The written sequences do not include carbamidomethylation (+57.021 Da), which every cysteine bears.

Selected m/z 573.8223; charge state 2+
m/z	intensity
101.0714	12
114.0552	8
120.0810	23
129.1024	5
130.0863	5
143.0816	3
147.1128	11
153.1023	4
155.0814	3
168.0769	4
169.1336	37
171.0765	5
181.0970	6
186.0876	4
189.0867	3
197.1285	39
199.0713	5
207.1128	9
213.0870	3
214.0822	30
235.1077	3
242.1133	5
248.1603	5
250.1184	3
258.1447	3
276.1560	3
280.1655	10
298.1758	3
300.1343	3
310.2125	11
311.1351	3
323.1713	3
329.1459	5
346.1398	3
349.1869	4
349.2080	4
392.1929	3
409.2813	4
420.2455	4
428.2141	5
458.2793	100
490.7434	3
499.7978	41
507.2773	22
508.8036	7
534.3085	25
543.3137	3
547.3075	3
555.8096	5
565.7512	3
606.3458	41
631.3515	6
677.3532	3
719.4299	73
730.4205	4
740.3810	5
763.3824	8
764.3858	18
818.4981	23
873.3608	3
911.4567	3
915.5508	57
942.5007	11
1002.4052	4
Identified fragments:
y1-H2O: 129.1024
y1-NH3: 130.0863
y1: 147.1128
int. PV-CO: 169.1336
int. PV: 197.1285
b2-H2O: 214.0822
y2: 248.1603
int. VSA: 258.1447
int. TPV-H2O: 280.1655
int. TPV: 298.1758
int. PVI: 310.2125
b3-H2O: 311.1351
b3: 329.1459
y3: 349.2080
int. PVIV: 409.2813
y4: 420.2455
b4: 428.2141
y9^2: 458.2793
y10-H2O^2: 499.7978
y5: 507.2773
y10^2: 508.8036
y6: 606.3458
y7: 719.4299
y8: 818.4981
y9: 915.5508
Peptide matches:
1. [Carbamyl]-STPVIVSATTK	0.99
Modifications: carbamylation on the N-terminus | Elemental formula: C49H87N13O18 | Error: +0.7 ppm | Protein: A-kinase anchor protein 12 (AKAP12, Q02952) | Residues: 1483-1493 | Organism: Homo sapiens | Precursor neutral mass: 1145.630 Da | Stretches of unproven order: none

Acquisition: This one is from Homo sapiens. The sample: material: cells; strain: 143B.TK- and its rho0 derivative (mixed); method: SILAC labelling, Q Exactive; silac mix: rho0 cells versus parental 143B.TK- cells. Digest: trypsin. Fragmentation | HCD.